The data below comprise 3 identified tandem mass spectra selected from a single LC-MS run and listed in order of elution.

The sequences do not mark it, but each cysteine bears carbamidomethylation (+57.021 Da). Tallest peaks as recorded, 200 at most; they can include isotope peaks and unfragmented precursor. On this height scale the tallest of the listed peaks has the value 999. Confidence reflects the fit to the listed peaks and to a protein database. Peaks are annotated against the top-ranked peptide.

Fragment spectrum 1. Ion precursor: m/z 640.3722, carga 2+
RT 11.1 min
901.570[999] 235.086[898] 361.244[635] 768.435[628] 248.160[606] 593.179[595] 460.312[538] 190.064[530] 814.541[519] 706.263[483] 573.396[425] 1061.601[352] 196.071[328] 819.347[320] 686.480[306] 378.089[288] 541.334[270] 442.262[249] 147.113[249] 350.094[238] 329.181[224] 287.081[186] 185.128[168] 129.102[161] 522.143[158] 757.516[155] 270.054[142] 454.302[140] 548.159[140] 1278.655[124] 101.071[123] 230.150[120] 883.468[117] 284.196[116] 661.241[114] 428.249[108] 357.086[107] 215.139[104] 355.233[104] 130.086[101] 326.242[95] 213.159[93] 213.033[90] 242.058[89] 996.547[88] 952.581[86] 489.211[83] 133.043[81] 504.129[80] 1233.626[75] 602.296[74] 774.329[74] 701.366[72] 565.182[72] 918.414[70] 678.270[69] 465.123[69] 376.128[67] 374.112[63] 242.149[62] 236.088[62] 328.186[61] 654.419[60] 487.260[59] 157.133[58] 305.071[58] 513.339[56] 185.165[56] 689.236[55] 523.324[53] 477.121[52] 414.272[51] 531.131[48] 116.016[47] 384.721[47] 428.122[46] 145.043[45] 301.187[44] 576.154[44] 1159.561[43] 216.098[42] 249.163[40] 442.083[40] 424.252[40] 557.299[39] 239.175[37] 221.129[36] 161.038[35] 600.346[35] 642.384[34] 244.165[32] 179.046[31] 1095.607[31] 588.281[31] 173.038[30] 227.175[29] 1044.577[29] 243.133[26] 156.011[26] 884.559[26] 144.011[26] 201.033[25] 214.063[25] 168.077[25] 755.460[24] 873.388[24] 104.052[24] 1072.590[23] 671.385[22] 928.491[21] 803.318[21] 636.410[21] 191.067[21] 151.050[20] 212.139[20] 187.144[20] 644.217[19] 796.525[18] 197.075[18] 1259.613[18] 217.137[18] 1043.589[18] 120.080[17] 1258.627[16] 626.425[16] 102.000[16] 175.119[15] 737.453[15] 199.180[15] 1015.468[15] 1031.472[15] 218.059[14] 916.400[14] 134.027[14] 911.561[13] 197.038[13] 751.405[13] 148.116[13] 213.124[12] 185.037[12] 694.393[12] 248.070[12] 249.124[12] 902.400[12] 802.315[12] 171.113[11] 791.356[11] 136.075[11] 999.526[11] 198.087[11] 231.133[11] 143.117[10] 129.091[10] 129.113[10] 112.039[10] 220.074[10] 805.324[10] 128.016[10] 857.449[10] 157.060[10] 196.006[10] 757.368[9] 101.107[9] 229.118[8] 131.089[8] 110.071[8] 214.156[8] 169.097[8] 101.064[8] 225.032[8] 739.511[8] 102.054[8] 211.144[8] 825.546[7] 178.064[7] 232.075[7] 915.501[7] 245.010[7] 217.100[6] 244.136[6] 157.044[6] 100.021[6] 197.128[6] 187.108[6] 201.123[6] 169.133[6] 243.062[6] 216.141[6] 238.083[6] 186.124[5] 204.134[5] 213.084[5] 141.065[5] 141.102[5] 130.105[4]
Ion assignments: 175.119 -> y1+ | 487.260 -> y4+ | 600.346 -> y5+ | 671.385 -> y6+ | 768.435 -> y7+ | 384.721 -> y7++ | 883.468 -> y8+ | 996.547 -> y9+ | 1095.607 -> y10+ | 185.128 -> b2+ | 284.196 -> b3+ | 751.405 -> y7-NH3+ | 157.133 -> a2+ | 101.071 -> immonium Q | 129.113 -> immonium R
Proposed peptide: LAVLDPALSPQR 90%
Matched intensity: 9%

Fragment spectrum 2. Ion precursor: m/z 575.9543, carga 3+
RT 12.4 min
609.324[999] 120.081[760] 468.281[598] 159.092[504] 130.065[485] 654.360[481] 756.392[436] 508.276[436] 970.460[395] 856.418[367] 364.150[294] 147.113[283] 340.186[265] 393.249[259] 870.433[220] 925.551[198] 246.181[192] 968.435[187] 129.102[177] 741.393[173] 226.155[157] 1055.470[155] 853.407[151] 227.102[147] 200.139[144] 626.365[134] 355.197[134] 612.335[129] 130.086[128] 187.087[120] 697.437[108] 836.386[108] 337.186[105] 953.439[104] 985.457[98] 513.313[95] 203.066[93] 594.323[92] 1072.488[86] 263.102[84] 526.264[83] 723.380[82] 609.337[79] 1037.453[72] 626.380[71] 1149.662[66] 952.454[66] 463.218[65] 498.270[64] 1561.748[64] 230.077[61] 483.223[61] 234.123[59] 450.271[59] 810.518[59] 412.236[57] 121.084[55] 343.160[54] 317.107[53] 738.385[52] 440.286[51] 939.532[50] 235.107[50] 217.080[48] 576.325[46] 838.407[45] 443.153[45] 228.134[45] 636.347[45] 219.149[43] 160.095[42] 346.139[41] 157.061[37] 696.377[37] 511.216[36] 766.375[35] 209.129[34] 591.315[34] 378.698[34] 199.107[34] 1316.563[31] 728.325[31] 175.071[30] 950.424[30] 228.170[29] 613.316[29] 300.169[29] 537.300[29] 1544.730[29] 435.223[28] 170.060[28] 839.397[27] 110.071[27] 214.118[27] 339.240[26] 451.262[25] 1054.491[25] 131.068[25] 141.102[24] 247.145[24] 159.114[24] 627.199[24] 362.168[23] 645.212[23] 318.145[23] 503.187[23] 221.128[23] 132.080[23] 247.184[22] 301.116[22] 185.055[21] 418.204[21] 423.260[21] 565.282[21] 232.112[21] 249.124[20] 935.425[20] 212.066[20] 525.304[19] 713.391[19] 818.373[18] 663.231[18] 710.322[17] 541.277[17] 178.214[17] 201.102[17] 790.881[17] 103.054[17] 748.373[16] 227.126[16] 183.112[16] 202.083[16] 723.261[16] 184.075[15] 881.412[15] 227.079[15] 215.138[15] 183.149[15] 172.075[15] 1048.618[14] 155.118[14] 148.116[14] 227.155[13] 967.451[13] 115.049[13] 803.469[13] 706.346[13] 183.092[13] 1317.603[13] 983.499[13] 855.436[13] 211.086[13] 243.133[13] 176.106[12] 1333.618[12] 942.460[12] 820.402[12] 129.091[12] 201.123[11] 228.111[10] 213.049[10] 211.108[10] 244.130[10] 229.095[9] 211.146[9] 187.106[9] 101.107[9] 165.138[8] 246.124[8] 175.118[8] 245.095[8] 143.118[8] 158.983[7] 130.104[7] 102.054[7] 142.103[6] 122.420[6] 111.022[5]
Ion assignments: 147.113 -> y1+ | 246.181 -> y2+ | 393.249 -> y3+ | 508.276 -> y4+ | 609.324 -> y5+ | 756.392 -> y6+ | 378.698 -> y6++ | 870.433 -> y7+ | 985.457 -> y8+ | 1072.488 -> y9+ | 226.155 -> b2+ | 355.197 -> b3+ | 468.281 -> b4+ | 654.360 -> b5+ | 741.393 -> b6+ | 856.418 -> b7+ | 970.460 -> b8+ | 129.102 -> y1-H2O+ | 130.086 -> y1-NH3+ | 228.170 -> y2-H2O+ | 591.315 -> y5-H2O+ | 738.385 -> y6-H2O+ | 853.407 -> y7-NH3+ | 967.451 -> y8-H2O+ | 968.435 -> y8-NH3+ | 1054.491 -> y9-H2O+ | 1055.470 -> y9-NH3+ | 209.129 -> b2-NH3+ | 337.186 -> b3-H2O+ | 450.271 -> b4-H2O+ | 636.347 -> b5-H2O+ | 723.380 -> b6-H2O+ | 838.407 -> b7-H2O+ | 839.397 -> b7-NH3+ | 952.454 -> b8-H2O+ | 953.439 -> b8-NH3+ | 101.107 -> a1+ | 440.286 -> a4+ | 626.365 -> a5+ | 942.460 -> a8+ | 175.071 -> internal-SD-CO | 185.055 -> internal-SD-H2O | 199.107 -> internal-PE-CO | 202.083 -> internal-DN-CO | 203.066 -> internal-SD | 215.138 -> internal-EL-CO | 217.080 -> internal-TD | 219.149 -> internal-FV-CO | 221.128 -> internal-FT-CO | 227.102 -> internal-PE | 230.077 -> internal-DN | 235.107 -> internal-DF-CO | 243.133 -> internal-EL | 247.145 -> internal-FV | 249.124 -> internal-FT | 263.102 -> internal-DF | 300.169 -> internal-LW | 317.107 -> internal-SDN | 340.186 -> internal-PEL | 346.139 -> internal-FTD-H2O | 362.168 -> internal-DFV | 364.150 -> internal-FTD | 463.218 -> internal-TDFV | 503.187 -> internal-WSDN | 511.216 -> internal-FTDF | 526.264 -> internal-PELW | 728.325 -> internal-PELWSD | 102.054 -> immonium E | 120.081 -> immonium F | 159.092 -> immonium W | 121.084 -> immonium F 13C | 130.104 -> y1-H2O+ 13C | 148.116 -> y1+ 13C | 160.095 -> immonium W 13C | 247.184 -> y2+ 13C
Proposed peptide: KPELWSDNFTDFVK 99%
Matched intensity: 73%

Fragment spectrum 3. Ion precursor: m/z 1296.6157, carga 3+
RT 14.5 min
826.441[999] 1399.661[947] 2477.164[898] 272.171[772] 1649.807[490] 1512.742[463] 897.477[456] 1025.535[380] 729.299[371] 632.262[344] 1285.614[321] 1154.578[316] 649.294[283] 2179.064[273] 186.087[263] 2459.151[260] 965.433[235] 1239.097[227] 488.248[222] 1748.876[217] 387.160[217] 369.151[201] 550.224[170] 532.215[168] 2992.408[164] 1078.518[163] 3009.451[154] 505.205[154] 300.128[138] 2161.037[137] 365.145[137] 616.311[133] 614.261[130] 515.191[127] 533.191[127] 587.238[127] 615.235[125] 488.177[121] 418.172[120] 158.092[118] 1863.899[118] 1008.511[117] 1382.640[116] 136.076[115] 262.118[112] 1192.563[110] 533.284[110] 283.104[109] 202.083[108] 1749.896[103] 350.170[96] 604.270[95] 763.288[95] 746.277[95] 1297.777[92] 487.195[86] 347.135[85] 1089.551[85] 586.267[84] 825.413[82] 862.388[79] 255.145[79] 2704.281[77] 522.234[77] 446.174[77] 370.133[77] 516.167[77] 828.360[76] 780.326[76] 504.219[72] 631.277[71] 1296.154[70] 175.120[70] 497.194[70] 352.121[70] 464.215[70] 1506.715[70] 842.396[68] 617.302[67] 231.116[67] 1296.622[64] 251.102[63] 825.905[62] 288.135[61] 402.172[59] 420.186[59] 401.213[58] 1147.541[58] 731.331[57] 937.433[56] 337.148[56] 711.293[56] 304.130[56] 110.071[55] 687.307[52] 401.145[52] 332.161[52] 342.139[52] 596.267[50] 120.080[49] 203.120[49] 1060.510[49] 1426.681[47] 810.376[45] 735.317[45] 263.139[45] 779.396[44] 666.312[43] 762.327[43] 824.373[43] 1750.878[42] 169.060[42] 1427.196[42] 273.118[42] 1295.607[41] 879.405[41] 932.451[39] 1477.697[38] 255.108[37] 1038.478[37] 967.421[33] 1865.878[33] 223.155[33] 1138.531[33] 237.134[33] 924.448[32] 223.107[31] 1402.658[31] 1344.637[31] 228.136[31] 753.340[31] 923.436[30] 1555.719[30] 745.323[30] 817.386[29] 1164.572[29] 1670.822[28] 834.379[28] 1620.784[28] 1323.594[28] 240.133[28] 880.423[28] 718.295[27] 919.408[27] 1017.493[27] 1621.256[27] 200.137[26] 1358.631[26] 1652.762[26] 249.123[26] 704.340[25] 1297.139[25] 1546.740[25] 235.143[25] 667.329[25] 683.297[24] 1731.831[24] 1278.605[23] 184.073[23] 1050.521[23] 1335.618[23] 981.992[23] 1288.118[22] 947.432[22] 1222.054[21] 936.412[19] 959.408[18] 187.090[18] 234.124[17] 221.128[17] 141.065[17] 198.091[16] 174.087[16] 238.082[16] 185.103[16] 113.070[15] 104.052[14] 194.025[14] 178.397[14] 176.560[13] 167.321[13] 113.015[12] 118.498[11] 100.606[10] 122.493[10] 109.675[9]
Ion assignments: 175.120 -> y1+ | 272.171 -> y2+ | 401.213 -> y3+ | 488.248 -> y4+ | 616.311 -> y5+ | 826.441 -> y7+ | 897.477 -> y8+ | 1025.535 -> y9+ | 1154.578 -> y10+ | 1285.614 -> y11+ | 1399.661 -> y12+ | 1512.742 -> y13+ | 1649.807 -> y14+ | 825.413 -> y14++ | 1748.876 -> y15+ | 1863.899 -> y16+ | 932.451 -> y16++ | 981.992 -> y17++ | 1017.493 -> y18++ | 2477.164 -> y23+ | 1239.097 -> y23++ | 2704.281 -> y25+ | 3009.451 -> y28+ | 186.087 -> b2+ | 300.128 -> b3+ | 387.160 -> b4+ | 550.224 -> b5+ | 649.294 -> b6+ | 780.326 -> b7+ | 879.405 -> b8+ | 936.412 -> b9+ | 255.145 -> y2-NH3+ | 1008.511 -> y9-NH3+ | 1382.640 -> y12-NH3+ | 1731.831 -> y15-NH3+ | 923.436 -> y16-H2O++ | 2161.037 -> y20-NH3+ | 1138.531 -> y21-NH3++ | 2459.151 -> y23-H2O+ | 2992.408 -> y28-NH3+ | 169.060 -> b2-NH3+ | 283.104 -> b3-NH3+ | 369.151 -> b4-H2O+ | 370.133 -> b4-NH3+ | 532.215 -> b5-H2O+ | 533.191 -> b5-NH3+ | 631.277 -> b6-H2O+ | 632.262 -> b6-NH3+ | 762.327 -> b7-H2O+ | 919.408 -> b9-NH3+ | 1358.631 -> b26-H2O++ | 158.092 -> a2+ | 1296.622 -> precursor+++ | 174.087 -> internal-NS-CO | 184.073 -> internal-NS-H2O | 200.137 -> internal-NL-CO | 202.083 -> internal-NS | 203.120 -> internal-VM-CO | 221.128 -> internal-TF-CO | 223.107 -> internal-SY-CO | 228.136 -> internal-NL | 231.116 -> internal-VM | 234.124 -> internal-FN-CO | 235.143 -> internal-YV-CO | 237.134 -> internal-VH | 249.123 -> internal-TF | 251.102 -> internal-SY | 255.108 -> internal-ANS-H2O | 262.118 -> internal-FN | 263.139 -> internal-YV | 273.118 -> internal-ANS | 288.135 -> internal-MVG | 332.161 -> internal-SYV-H2O | 347.135 -> internal-NSY-H2O | 350.170 -> internal-SYV | 365.145 -> internal-NSY | 420.186 -> internal-GTFN | 464.215 -> internal-NSYV | 104.052 -> immonium M | 110.071 -> immonium H | 120.080 -> immonium F | 136.076 -> immonium Y | 187.090 -> b2+ 13C
Proposed peptide: NANSYVMVGTFNLPSDGSAVDVHINMEQAPIQSEPR 99%
Matched intensity: 68%

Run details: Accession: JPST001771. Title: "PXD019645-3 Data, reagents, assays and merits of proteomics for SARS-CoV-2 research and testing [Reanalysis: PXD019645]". Recorded for this sample: material: cells. The proteins were cleaved with trypsin. Analysis was carried out on Orbitrap Fusion Lumos.